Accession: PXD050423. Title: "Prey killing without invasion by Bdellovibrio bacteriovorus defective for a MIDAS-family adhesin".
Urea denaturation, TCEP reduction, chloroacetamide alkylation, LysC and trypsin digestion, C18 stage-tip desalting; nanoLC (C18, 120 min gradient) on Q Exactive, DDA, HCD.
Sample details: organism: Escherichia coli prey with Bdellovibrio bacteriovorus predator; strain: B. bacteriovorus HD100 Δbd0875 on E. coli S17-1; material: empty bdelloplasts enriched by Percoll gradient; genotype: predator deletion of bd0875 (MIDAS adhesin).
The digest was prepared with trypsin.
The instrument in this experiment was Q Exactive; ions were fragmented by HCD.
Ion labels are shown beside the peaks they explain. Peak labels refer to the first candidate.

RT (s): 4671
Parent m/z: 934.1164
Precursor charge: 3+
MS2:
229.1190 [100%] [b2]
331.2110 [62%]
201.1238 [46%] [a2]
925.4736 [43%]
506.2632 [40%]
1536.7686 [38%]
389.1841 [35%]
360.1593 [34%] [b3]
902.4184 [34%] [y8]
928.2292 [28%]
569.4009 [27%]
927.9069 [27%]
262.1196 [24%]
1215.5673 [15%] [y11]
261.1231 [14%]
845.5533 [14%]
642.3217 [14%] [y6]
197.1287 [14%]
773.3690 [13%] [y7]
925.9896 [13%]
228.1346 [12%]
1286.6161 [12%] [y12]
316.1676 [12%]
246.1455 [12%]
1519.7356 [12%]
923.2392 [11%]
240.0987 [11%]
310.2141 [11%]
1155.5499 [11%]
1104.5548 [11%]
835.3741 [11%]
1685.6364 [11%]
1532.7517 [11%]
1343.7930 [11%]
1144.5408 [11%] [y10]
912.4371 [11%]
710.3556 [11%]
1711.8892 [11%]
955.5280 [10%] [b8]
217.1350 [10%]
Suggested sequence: VEMVQIVRPEDSMAALEEMTGHAEK, probable
Theoretical neutral mass: 2799.3241 Da | Precursor mass error: +1.2 ppm | Intensity explained: 34% | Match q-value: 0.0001 | Stretches of unproven order: V1-E2, V4-R8, P9-M13, L16-E17, T20-K25